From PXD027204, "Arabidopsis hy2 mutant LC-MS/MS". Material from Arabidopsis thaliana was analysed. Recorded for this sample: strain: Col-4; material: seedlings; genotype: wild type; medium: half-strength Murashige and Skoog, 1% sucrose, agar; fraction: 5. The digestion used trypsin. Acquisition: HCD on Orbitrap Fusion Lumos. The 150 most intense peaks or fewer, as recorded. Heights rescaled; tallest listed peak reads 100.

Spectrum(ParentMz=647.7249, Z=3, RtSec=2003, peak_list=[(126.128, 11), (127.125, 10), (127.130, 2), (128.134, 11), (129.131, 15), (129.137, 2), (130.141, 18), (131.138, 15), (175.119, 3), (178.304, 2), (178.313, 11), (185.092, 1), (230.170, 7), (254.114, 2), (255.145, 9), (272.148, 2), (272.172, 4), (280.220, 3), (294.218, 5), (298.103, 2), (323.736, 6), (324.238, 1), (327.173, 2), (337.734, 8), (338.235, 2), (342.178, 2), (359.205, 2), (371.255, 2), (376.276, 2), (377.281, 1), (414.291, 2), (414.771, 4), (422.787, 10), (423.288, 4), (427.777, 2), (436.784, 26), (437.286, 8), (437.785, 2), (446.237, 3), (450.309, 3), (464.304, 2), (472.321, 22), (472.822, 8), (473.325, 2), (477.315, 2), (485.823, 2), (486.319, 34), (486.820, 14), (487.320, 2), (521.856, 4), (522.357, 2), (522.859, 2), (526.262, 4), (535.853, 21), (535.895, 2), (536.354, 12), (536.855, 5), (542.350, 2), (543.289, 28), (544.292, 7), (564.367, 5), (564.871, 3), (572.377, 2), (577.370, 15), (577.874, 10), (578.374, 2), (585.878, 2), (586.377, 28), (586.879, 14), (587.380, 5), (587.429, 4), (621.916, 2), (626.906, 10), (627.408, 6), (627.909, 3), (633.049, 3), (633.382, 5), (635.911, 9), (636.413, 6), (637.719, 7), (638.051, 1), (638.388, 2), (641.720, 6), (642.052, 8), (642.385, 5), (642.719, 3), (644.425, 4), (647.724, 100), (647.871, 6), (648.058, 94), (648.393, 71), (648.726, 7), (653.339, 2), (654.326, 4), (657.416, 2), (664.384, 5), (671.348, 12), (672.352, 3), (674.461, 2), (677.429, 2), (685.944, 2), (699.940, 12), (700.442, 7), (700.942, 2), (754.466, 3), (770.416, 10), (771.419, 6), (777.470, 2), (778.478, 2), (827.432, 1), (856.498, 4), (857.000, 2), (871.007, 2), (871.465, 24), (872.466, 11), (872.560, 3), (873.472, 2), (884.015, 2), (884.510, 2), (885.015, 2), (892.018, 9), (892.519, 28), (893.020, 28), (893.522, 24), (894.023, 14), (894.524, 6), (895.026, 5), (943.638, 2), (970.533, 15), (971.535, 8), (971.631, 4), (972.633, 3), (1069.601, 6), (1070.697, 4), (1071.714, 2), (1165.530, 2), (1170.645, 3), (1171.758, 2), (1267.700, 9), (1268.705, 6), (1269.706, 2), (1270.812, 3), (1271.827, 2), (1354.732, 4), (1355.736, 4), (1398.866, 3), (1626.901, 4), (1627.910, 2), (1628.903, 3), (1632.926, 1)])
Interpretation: [TMT6plex]-K[TMT6plex]SPTVVTVQPSSPR (99%)
Modifications: a TMT 6/10/11-plex tag on the N-terminus and a TMT 6/10/11-plex tag on K1 | Chemical formula: C80[13C]8H151N21[15N]2O25 | Calculated monoisotopic mass: 1940.1461 Da | Cleavages seen: 13 of 13 | Residues the ladder does not order: none
Ions assigned: 126.13 tag reporter, 127.13 tag reporter, 127.13 tag reporter, 128.13 tag reporter, 129.13 tag reporter, 129.14 tag reporter, 130.14 tag reporter, 131.14 tag reporter, 175.12 y1+, 185.09 internal-SP, 230.17 intact tag, 255.15 y2-NH3+, 272.15 y5++, 272.17 y2+, 294.22 b1++, 327.17 y6-H2O++, 337.73 b2++, 338.24 b2++ 13C, 342.18 y3-NH3+, 359.21 y3+, 427.78 b4-H2O++, 436.78 b4++, 437.29 b4++ 13C, 437.79 b4++ 13C2, 446.24 y4+, 477.32 b5-H2O++, 486.32 b5++, 486.82 b5++ 13C, 487.32 b5++ 13C2, 526.26 y5-NH3+, 535.85 b6++, 536.35 b6++ 13C, 536.86 b6++ 13C2, 543.29 y5+, 544.29 y5+ 13C, 577.37 b7-H2O++, 577.87 b7-H2O++ 13C, 578.37 b7-H2O++ 13C2, 586.38 b7++, 586.88 b7++ 13C, 587.38 b7++ 13C2, 587.43 b1+, 626.91 b8-H2O++, 627.41 b8-H2O++ 13C, 627.91 b8-H2O++ 13C2, 635.91 b8++, 636.41 b8++ 13C, 641.72 parent-H2O+++, 642.05 parent-NH3+++, 642.39 parent-NH3+++ 13C, 642.72 parent-NH3+++ 13C2, 647.72 parent+++, 648.06 parent+++ 13C, 648.39 parent+++ 13C2, 648.73 parent+++ 13C3, 653.34 y6-H2O+, 654.33 y6-NH3+, 671.35 y6+, 672.35 y6+ 13C, 674.46 b2+, 699.94 b9++, 700.44 b9++ 13C, 700.94 b9++ 13C2, 770.42 y7+, 771.42 y7+ 13C, 871.47 y8+, 872.47 y8+ 13C, 872.56 b4+, 873.47 y8+ 13C2, 943.64 a5+, 970.53 y9+, 971.54 y9+ 13C, 971.63 b5+, 972.63 b5+ 13C, 1069.60 y10+, 1070.70 b6+, 1170.65 y11+, 1267.70 y12+, 1268.71 y12+ 13C, 1269.71 y12+ 13C2, 1270.81 b8+, 1354.73 y13+, 1355.74 y13+ 13C, 1398.87 b9+